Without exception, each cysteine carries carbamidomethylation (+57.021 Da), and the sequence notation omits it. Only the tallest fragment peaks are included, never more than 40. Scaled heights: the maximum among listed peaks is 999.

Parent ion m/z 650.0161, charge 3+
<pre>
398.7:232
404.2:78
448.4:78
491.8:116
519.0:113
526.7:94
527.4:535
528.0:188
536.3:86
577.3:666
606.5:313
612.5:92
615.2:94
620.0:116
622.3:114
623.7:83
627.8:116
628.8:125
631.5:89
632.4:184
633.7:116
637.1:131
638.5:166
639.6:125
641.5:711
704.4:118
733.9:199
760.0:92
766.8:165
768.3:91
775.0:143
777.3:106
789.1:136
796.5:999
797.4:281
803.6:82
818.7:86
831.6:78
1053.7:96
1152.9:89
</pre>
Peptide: unknown

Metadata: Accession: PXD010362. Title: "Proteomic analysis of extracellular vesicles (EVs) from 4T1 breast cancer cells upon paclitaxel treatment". Sample organism: Mus musculus. The sample: strain: 4T1; material: extracellular vesicles; treatment: paclitaxel; time: 72 h; medium: EV-depleted medium with 5% FBS. Instrument: LTQ Orbitrap Elite. The fragment scans are low resolution (about ±0.5 m/z).